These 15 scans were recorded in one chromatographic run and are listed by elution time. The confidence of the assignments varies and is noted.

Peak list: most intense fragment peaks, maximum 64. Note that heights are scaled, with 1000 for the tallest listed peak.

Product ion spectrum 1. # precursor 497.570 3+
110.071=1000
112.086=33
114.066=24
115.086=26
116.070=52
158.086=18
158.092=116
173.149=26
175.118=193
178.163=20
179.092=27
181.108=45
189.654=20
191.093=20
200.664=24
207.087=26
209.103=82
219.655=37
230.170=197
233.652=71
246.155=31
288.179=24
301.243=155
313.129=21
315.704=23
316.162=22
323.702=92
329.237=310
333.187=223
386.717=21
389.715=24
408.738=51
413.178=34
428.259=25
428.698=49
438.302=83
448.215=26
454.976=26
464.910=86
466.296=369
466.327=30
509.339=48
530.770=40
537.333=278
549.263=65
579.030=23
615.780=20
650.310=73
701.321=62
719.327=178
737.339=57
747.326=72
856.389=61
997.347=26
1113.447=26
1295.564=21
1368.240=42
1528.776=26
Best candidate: [TMT6plex]-VHAHS[Phospho]TTDSAR
How sure: good, 95%
PTMs: a TMT 6/10/11-plex tag on the N-terminus and phosphorylation on S5
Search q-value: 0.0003
Neutral mass: 1489.688 Da
Order not fixed by the main ion series: H4-S5
Interpreted peaks: 175.118 y1; 246.155 y2; 333.187 y3; 448.215 y4; 549.263 y5; 650.310 y6; 329.237 b1; 466.296 b2; 233.652 b2(2+); 537.333 b3; 158.092 y1-17; 316.162 y3-17; 719.327 y7-98; 856.389 y8-98; 428.698 y8-98(2+); 530.770 b8-98(2+); 301.243 a1; 438.302 a2; 509.339 a3; 464.910 precursor-98(3+); 181.108 internal-HA-28; 209.103 internal-HA; 110.071 immonium H; 112.086 immonium R-17; 230.170 whole tag

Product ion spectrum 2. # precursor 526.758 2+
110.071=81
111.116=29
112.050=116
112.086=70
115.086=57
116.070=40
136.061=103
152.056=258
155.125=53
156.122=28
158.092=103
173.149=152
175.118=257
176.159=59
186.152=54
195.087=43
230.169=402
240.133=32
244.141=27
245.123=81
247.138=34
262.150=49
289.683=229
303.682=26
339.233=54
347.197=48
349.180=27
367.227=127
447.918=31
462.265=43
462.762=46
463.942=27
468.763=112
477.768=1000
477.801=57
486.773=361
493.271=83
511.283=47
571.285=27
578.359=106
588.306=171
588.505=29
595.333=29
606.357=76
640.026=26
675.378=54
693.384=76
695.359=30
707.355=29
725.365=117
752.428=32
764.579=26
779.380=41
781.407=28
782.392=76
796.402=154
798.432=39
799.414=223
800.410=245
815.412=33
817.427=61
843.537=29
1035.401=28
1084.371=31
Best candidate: [TMT6plex]-HGS[Phospho]LSSR
How sure: firm, 99%
PTMs: a TMT 6/10/11-plex tag on the N-terminus and phosphorylation on S3
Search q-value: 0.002
Neutral mass: 1051.501 Da
Order not fixed by the main ion series: G2-S3
Interpreted peaks: 175.118 y1; 262.150 y2; 349.180 y3; 462.265 y4; 367.227 b1; 158.092 y1-17; 244.141 y2-18; 245.123 y2-17; 588.306 y6-98; 493.271 b3-98; 606.357 b4-98; 303.682 b4-98(2+); 693.384 b5-98; 347.197 b5-98(2+); 339.233 a1; 477.768 precursor-98(2+); 110.071 immonium H; 112.086 immonium R-17; 230.169 whole tag

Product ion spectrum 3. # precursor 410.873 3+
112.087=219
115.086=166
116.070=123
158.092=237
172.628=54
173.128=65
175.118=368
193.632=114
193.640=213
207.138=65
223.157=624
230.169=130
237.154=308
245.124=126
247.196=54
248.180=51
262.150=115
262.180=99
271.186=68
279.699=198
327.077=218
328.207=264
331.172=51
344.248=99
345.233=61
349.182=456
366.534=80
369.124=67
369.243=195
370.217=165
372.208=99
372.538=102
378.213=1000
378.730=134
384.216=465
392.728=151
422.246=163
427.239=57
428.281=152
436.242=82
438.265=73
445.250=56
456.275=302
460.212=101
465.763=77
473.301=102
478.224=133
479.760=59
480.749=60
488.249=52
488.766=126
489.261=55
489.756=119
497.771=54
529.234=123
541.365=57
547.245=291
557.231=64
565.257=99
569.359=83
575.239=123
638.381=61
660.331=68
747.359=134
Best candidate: [TMT6plex]-RSIS[Phospho]ESSR
How sure: firm, 99%
PTMs: a TMT 6/10/11-plex tag on the N-terminus and phosphorylation on S4
Neutral mass: 1229.597 Da
Order not fixed by the main ion series: I3-S4
Interpreted peaks: 175.118 y1; 262.150 y2; 349.182 y3; 478.224 y4; 193.640 b1(2+); 473.301 b2; 237.154 b2(2+); 158.092 y1-17; 245.124 y2-17; 331.172 y3-18; 460.212 y4-18; 547.245 y5-98; 660.331 y6-98; 747.359 y7-98; 456.275 b2-17; 569.359 b3-17; 328.207 b4-98(2+); 392.728 b5-98(2+); 436.242 b6-98(2+); 479.760 b7-98(2+); 378.213 precursor-98(3+); 112.087 immonium R-17; 230.169 whole tag

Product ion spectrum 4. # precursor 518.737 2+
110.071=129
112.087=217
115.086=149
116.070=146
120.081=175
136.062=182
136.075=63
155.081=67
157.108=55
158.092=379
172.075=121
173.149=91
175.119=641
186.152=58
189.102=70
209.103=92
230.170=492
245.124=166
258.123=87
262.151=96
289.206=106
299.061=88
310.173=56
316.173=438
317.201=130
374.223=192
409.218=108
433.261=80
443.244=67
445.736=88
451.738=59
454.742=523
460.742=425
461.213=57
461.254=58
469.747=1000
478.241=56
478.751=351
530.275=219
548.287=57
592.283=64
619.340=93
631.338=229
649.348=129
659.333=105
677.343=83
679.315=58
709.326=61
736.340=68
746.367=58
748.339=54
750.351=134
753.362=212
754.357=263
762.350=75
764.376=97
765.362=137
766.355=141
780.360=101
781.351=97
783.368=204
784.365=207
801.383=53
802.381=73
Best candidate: [TMT6plex]-SGSS[Phospho]FSR
How sure: good, 95%
PTMs: a TMT 6/10/11-plex tag on the N-terminus and phosphorylation on S4
Neutral mass: 1035.459 Da
Order not fixed by the main ion series: none
Interpreted peaks: 175.119 y1; 262.151 y2; 409.218 y3; 317.201 b1; 374.223 b2; 461.254 b3; 157.108 y1-18; 158.092 y1-17; 245.124 y2-17; 478.241 y4-98; 443.244 b3-18; 530.275 b4-98; 677.343 b5-98; 764.376 b6-98; 289.206 a1; 433.261 a3; 469.747 precursor-98(2+); 112.087 immonium R-17; 120.081 immonium F; 230.170 whole tag

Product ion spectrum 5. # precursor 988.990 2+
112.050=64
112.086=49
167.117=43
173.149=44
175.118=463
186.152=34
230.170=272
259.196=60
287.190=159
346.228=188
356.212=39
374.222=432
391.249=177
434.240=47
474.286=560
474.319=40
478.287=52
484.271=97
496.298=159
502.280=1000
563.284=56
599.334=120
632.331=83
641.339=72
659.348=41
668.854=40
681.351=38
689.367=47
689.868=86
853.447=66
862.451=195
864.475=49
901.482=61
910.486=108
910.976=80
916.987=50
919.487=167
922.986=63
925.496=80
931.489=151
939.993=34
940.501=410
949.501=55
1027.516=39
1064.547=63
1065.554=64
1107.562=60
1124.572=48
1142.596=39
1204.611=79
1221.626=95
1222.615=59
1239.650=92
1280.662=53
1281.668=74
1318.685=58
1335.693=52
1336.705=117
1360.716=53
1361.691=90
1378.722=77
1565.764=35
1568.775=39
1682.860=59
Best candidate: [TMT6plex]-GSQPPPAAESQSS[Phospho]LRR
How sure: tentative, 45%
Not ruled out: [TMT6plex]-GSQPPPAAESQS[Phospho]SLRR (speculative, 30%); [TMT6plex]-GSQPPPAAES[Phospho]QSSLRR (speculative, 15%)
Neutral mass: 1975.965 Da
Interpreted peaks (top candidate): 175.118 y1; 287.190 b1; 374.222 b2; 502.280 b3; 599.334 b4; 864.475 b7; 1064.547 b9; 1280.662 y12-98; 689.367 y13-98(2+); 356.212 b2-18; 484.271 b3-18; 259.196 a1; 346.228 a2; 474.286 a3; 939.993 precursor-98(2+); 434.240 internal-PPPAA; 563.284 internal-PPPAAE; 112.086 immonium R-17; 230.170 whole tag; 1065.554 b9 M+1; 1281.668 y12-98 M+1

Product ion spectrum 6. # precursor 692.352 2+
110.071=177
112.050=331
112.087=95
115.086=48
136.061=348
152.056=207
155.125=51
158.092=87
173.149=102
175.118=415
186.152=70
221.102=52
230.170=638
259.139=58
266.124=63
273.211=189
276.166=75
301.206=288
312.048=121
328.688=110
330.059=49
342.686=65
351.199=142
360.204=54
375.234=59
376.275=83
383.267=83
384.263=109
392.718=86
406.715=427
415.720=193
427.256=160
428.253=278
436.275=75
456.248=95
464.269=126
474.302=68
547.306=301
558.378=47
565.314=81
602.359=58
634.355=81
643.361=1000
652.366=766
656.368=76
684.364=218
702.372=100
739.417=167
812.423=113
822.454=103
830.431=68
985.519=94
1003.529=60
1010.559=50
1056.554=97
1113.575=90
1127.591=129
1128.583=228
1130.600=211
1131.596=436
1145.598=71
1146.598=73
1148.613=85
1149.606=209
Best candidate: [TMT6plex]-AYT[Phospho]HQVVTR
How sure: firm, 99%
PTMs: a TMT 6/10/11-plex tag on the N-terminus and phosphorylation on T3
Neutral mass: 1382.689 Da
Order not fixed by the main ion series: none
Interpreted peaks: 175.118 y1; 276.166 y2; 375.234 y3; 474.302 y4; 602.359 y5; 739.417 y6; 301.206 b1; 464.269 b2; 158.092 y1-17; 259.139 y2-17; 822.454 y7-98; 985.519 y8-98; 547.306 b3-98; 684.364 b4-98; 342.686 b4-98(2+); 812.423 b5-98; 406.715 b5-98(2+); 456.248 b6-98(2+); 1010.559 b7-98; 273.211 a1; 436.275 a2; 643.361 precursor-98(2+); 266.124 internal-HQ; 110.071 immonium H; 112.087 immonium R-17; 230.170 whole tag

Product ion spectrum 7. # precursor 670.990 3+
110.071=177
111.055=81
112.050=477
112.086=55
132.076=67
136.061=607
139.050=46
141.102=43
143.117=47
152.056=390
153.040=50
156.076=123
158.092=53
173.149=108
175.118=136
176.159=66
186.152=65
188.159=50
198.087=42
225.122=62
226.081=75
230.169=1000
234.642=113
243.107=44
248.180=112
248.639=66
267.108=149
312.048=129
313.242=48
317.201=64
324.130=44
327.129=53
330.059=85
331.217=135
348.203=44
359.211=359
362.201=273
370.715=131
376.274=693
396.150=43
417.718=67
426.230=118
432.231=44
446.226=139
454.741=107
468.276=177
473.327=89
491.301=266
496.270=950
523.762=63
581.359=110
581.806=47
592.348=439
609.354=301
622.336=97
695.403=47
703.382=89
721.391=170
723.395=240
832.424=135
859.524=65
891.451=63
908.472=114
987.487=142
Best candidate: [TMT6plex]-EHLNQGS[Phospho]SQETDK[TMT6plex]
How sure: tentative, 50%
Not ruled out: [TMT6plex]-EHLNQGSS[Phospho]QETDK[TMT6plex] (tentative, 45%)
Neutral mass: 2009.948 Da
Interpreted peaks (top candidate): 376.274 y1; 491.301 y2; 592.348 y3; 721.391 y4; 359.211 b1; 496.270 b2; 248.639 b2(2+); 609.354 b3; 723.395 b4; 362.201 b4(2+); 426.230 b5(2+); 908.472 b6; 454.741 b6(2+); 703.382 y4-18; 832.424 y5-17; 417.718 b5-17(2+); 891.451 b6-17; 446.226 b6-17(2+); 331.217 a1; 468.276 a2; 581.359 a3; 695.403 a4; 243.107 internal-NQ; 110.071 immonium H; 230.169 whole tag

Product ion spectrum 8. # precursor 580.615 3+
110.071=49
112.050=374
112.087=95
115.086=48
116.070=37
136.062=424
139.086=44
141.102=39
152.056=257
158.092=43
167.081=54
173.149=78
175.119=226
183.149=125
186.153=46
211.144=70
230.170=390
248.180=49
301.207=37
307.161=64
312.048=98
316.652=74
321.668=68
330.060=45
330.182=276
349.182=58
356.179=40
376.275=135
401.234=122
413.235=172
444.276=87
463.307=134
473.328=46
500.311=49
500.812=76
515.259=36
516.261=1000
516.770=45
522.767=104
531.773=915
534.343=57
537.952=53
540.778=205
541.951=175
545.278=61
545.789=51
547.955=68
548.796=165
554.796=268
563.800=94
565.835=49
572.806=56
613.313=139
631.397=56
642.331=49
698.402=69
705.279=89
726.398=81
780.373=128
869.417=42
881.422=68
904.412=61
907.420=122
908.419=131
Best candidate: [TMT6plex]-GNDPLTSS[Phospho]PGRSSR
How sure: tentative, 50%
Not ruled out: [TMT6plex]-GNDPLTS[Phospho]SPGRSSR (speculative, 25%); [TMT6plex]-GNDPLT[Phospho]SSPGRSSR (speculative, 25%)
Neutral mass: 1738.823 Da
Interpreted peaks (top candidate): 175.119 y1; 349.182 y3; 330.182 y6(2+); 401.234 b2; 516.261 b3; 613.313 b4; 726.398 b5; 158.092 y1-17; 545.278 y5-17; 642.331 y6-17; 321.668 y6-17(2+); 563.800 y11-98(2+); 698.402 a5; 547.955 precursor-98(3+); 112.087 immonium R-17; 230.170 whole tag

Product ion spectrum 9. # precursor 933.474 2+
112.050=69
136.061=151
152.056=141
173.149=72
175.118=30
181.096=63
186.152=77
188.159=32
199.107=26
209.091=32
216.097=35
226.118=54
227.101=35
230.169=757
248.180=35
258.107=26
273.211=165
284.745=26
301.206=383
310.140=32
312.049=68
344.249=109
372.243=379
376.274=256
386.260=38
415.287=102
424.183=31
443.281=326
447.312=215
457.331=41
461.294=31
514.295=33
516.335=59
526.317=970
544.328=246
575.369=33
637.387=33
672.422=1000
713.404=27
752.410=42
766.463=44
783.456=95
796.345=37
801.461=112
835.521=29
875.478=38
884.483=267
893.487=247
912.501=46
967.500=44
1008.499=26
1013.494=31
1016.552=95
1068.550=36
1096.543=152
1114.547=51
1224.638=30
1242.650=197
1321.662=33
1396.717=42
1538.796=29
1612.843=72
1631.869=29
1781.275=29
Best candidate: [TMT6plex]-AAAT[Phospho]PESQEPQAK[TMT6plex]
How sure: firm, 99%
PTMs: a TMT 6/10/11-plex tag on the N-terminus, phosphorylation on T4 and a TMT 6/10/11-plex tag on K13
Neutral mass: 1864.933 Da
Order not fixed by the main ion series: P5-E6, S7-Q8
Interpreted peaks: 376.274 y1; 447.312 y2; 575.369 y3; 672.422 y4; 801.461 y5; 1016.552 y7; 1242.650 y9; 301.206 b1; 372.243 b2; 443.281 b3; 783.456 y5-18; 912.501 y6-17; 1224.638 y9-18; 1396.717 y11-98; 526.317 b4-98; 752.410 b6-98; 967.500 b8-98; 1096.543 b9-98; 1321.662 b11-98; 273.211 a1; 344.249 a2; 415.287 a3; 884.483 precursor-98(2+); 199.107 internal-PE-28; 209.091 internal-PE-18; 216.097 internal-SQ; 226.118 internal-PQ; 227.101 internal-PE; 258.107 internal-QE; 230.169 whole tag

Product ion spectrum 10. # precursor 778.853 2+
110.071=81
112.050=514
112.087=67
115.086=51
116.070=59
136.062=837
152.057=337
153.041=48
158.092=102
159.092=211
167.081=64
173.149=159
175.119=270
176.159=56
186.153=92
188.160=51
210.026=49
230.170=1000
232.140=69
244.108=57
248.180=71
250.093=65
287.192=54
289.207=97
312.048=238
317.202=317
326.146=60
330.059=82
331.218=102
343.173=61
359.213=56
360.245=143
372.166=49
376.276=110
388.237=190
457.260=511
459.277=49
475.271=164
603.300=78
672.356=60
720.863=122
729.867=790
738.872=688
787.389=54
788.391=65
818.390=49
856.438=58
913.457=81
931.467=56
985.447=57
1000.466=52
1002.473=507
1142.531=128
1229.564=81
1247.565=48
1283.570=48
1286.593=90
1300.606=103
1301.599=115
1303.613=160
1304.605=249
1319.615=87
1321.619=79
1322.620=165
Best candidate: [TMT6plex]-SAS[Phospho]PSSQGWQGR
How sure: firm, 98%
PTMs: a TMT 6/10/11-plex tag on the N-terminus and phosphorylation on S3
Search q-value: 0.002
Neutral mass: 1555.691 Da
Order not fixed by the main ion series: P4-S5, S6-Q7, G8-Q10
Interpreted peaks: 175.119 y1; 232.140 y2; 603.300 y5; 818.390 y7; 1002.473 y9; 317.202 b1; 388.237 b2; 158.092 y1-17; 343.173 y3-17; 985.447 y9-17; 1142.531 y11-98; 457.260 b3-98; 856.438 b7-98; 913.457 b8-98; 289.207 a1; 360.245 a2; 729.867 precursor-98(2+); 372.166 internal-QGW; 112.087 immonium R-17; 159.092 immonium W; 230.170 whole tag

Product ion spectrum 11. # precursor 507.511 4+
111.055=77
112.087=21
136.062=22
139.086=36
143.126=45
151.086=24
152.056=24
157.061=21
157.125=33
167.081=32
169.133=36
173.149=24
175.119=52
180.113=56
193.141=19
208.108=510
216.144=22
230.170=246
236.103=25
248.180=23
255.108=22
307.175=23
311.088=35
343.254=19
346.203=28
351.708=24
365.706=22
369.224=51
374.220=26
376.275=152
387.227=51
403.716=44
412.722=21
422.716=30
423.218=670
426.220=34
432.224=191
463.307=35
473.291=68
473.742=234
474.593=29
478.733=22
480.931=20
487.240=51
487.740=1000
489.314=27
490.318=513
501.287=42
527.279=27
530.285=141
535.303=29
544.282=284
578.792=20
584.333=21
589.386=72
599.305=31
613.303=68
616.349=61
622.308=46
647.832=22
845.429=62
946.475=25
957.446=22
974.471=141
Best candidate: [TMT6plex]-RSQEDEIS[Phospho]SPVNK[TMT6plex]
How sure: fair, 75%
Not ruled out: [TMT6plex]-RSQEDEISS[Phospho]PVNK[TMT6plex] (speculative, 25%)
Neutral mass: 2026.015 Da
Interpreted peaks (top candidate): 376.275 y1; 490.318 y2; 589.386 y3; 527.279 y7(2+); 365.706 b4(2+); 845.429 b5; 423.218 b5(2+); 974.471 b6; 487.740 b6(2+); 544.282 b7(2+); 473.291 y2-17; 584.333 b3-17; 957.446 b6-17; 478.733 b6-18(2+); 578.792 b8-98(2+); 622.308 b9-98(2+); 946.475 a6; 112.087 immonium R-17; 230.170 whole tag

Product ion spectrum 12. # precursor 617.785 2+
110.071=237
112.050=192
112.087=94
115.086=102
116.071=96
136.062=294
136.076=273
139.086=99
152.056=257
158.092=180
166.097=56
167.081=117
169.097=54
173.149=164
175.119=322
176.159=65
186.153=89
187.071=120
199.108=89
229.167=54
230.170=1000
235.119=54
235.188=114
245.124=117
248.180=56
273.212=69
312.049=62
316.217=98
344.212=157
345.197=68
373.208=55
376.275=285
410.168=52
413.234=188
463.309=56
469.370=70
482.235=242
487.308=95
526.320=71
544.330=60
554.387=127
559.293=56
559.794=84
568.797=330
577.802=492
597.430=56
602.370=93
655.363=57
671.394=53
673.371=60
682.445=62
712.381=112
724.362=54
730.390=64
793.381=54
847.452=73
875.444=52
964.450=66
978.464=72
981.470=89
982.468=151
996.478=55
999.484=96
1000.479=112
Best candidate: [TMT6plex]-NS[Phospho]LEGYSR
How sure: firm, 99%
PTMs: a TMT 6/10/11-plex tag on the N-terminus and phosphorylation on S2
Neutral mass: 1233.555 Da
Order not fixed by the main ion series: L3-E4, G5-S7
Interpreted peaks: 175.119 y1; 482.235 y4; 724.362 y6; 344.212 b1; 158.092 y1-17; 245.124 y2-17; 793.381 y7-98; 413.234 b2-98; 526.320 b3-98; 655.363 b4-98; 712.381 b5-98; 875.444 b6-98; 316.217 a1; 568.797 precursor-98(2+); 112.087 immonium R-17; 136.076 immonium Y; 230.170 whole tag

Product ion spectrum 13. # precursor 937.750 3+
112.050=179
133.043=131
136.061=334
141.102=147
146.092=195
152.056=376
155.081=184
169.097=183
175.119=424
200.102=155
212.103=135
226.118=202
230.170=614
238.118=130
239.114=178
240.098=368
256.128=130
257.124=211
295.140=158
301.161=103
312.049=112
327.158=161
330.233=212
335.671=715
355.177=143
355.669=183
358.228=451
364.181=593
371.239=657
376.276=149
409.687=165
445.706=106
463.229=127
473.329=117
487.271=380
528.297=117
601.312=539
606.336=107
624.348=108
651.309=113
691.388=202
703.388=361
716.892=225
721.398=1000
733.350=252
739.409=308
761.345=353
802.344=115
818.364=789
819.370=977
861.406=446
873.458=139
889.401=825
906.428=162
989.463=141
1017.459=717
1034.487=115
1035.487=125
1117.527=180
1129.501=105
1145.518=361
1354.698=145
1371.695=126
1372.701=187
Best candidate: [TMT6plex]-QENC[Carbamidomethyl]GAQQVPAGPGTST[Phospho]PPSS[Phospho]PVR
How sure: fair, 65%
Not ruled out: [TMT6plex]-QENC[Carbamidomethyl]GAQQVPAGPGTS[Phospho]TPPSS[Phospho]PVR (speculative, 15%); [TMT6plex]-QENC[Carbamidomethyl]GAQQVPAGPGTST[Phospho]PPS[Phospho]SPVR (speculative, 10%); [TMT6plex]-QENC[Carbamidomethyl]GAQQVPAGPGT[Phospho]STPPSS[Phospho]PVR (speculative, 5%)
Neutral mass: 2810.228 Da
Interpreted peaks (top candidate): 175.119 y1; 371.239 y3; 819.370 y7; 358.228 b1; 487.271 b2; 601.312 b3; 761.345 b4; 818.364 b5; 889.401 b6; 1017.459 b7; 1145.518 b8; 624.348 y6-98; 721.398 y7-98; 802.344 y7-17; 330.233 a1; 733.350 a4; 861.406 a6; 989.463 a7; 1117.527 a8; 141.102 internal-PA-28; 155.081 internal-GP; 169.097 internal-PA; 200.102 internal-AQ; 212.103 internal-GPG; 226.118 internal-PAG; 238.118 internal-PGT-18; 256.128 internal-PGT; 257.124 internal-QQ; 133.043 immonium C(cam); 230.170 whole tag

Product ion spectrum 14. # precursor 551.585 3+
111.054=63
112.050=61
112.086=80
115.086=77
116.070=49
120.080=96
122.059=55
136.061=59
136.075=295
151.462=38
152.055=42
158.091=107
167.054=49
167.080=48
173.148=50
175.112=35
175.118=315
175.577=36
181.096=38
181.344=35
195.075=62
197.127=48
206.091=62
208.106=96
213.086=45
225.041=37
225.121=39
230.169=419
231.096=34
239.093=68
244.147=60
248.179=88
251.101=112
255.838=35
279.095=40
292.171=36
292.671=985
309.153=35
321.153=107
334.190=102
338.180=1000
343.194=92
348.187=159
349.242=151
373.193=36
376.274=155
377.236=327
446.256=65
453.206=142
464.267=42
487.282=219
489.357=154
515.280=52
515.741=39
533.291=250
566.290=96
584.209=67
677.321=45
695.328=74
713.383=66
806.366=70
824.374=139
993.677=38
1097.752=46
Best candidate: [TMT6plex]-FSS[Phospho]PTEELDYR
How sure: good, 90%
Not ruled out: [TMT6plex]-FSSPT[Phospho]EELDYR (speculative, 5%)
PTMs: a TMT 6/10/11-plex tag on the N-terminus and phosphorylation on S3
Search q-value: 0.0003
Neutral mass: 1651.733 Da
Order not fixed by the main ion series: S3-T5
Interpreted peaks (top candidate): 175.118 y1; 338.180 y2; 453.206 y3; 566.290 y4; 695.328 y5; 824.374 y6; 377.236 b1; 464.267 b2; 158.091 y1-17; 321.153 y2-17; 677.321 y5-18; 806.366 y6-18; 446.256 b2-18; 533.291 b3-98; 349.242 a1; 213.086 internal-TE-18; 231.096 internal-TE; 251.101 internal-DY-28; 279.095 internal-DY; 112.086 immonium R-17; 120.080 immonium F; 136.075 immonium Y; 230.169 whole tag

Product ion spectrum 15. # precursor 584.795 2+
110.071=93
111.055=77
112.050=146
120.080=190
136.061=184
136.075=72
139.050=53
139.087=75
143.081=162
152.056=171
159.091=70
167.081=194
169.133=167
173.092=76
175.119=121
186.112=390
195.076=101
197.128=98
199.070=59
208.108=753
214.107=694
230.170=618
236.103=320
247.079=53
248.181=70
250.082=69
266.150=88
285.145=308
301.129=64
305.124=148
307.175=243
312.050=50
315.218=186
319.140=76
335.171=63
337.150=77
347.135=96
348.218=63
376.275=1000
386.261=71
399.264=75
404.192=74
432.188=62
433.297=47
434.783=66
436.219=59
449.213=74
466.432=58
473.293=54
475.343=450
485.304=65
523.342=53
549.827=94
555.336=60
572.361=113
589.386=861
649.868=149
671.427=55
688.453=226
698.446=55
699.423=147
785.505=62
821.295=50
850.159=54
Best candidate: [Acetyl]-SSS[Phospho]PVNVK[TMT6plex]
How sure: fair, 65%
Not ruled out: [Acetyl]-SS[Phospho]SPVNVK[TMT6plex] (speculative, 20%); [Acetyl]-S[Phospho]SSPVNVK[TMT6plex] (speculative, 15%)
Neutral mass: 1167.575 Da
Interpreted peaks (top candidate): 376.275 y1; 475.343 y2; 589.386 y3; 688.453 y4; 785.505 y5; 572.361 y3-17; 671.427 y4-17; 199.070 b2-18; 230.170 whole tag

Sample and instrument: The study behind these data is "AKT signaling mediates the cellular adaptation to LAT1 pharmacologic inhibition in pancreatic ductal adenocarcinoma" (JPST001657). Source organism: Homo sapiens. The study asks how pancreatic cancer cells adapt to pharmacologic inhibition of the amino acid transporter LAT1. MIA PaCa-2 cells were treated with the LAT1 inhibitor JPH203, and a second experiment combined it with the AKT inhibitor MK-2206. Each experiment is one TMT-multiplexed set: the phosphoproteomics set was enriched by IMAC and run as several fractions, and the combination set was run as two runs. Enzymatic digestion was performed using trypsin. MS used: Q Exactive.